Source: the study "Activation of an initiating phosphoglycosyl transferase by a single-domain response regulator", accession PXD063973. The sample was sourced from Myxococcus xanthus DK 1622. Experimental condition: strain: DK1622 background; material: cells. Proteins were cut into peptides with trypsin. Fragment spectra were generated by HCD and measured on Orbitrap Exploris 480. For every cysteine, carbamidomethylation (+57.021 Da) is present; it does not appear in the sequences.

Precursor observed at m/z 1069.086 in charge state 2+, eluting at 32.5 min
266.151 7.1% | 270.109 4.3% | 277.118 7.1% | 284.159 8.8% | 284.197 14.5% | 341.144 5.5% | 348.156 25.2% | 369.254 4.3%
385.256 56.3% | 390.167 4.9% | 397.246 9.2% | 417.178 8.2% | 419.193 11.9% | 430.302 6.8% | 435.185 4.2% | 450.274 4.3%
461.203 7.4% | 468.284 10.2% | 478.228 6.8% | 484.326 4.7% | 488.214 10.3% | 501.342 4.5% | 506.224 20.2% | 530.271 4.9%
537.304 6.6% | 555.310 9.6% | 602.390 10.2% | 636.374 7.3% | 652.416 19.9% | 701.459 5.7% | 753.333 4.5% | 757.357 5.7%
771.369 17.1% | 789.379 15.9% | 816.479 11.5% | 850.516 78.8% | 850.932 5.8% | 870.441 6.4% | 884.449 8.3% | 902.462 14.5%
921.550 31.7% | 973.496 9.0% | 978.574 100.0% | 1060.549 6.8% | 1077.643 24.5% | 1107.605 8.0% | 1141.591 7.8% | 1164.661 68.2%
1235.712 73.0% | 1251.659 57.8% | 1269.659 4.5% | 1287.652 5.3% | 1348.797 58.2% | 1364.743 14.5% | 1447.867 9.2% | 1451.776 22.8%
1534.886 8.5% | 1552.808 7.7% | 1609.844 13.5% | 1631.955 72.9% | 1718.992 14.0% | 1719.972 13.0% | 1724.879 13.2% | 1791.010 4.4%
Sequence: AFEASPSVIASVGAPTPAVPLR [confident]
Bond coverage: 15 of 21; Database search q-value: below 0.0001; Source protein: Serine/threonine protein kinase (MXAN_6570, Q1CY31); Observed mass: 2136.157 Da; Residues the ladder does not order: A1-E3, P15-T16, P17-A18, P20-R22
Assigned peaks:
m/z 266.151: internal PSV-H2O
m/z 277.118: internal FE
m/z 284.159: internal PSV
m/z 348.156: b3
m/z 385.256: y3
m/z 397.246: internal PSVI
m/z 419.193: b4
m/z 435.185: internal FEAS
m/z 468.284: internal PSVIA
m/z 478.228: a5
m/z 484.326: y4
m/z 488.214: b5-H2O
m/z 506.224: b5
m/z 555.310: internal PSVIAS
m/z 652.416: y6
m/z 771.369: b8-H2O
m/z 789.379: b8
m/z 816.479: y17++
m/z 850.516: y8
m/z 884.449: b9-H2O
m/z 902.462: b9
m/z 921.550: y9
m/z 973.496: b10
m/z 978.574: y10
m/z 1077.643: y11
m/z 1141.591: b12-H2O
m/z 1235.712: y13
m/z 1269.659: b14-H2O
m/z 1287.652: b14
m/z 1348.797: y14
m/z 1447.867: y15
m/z 1534.886: y16
m/z 1631.955: y17
m/z 1718.992: y18
Probable co-eluting peptide: VLAMDGTSISGGEGYVTAGLLK/2 at m/z 1070.06, with b3 284.197, y4 430.302, y5 501.342, y6 602.390, y7 701.459, y11 1107.605, y13 1251.659, y14 1364.743, y15 1451.776, y17 1609.844, y18 1724.879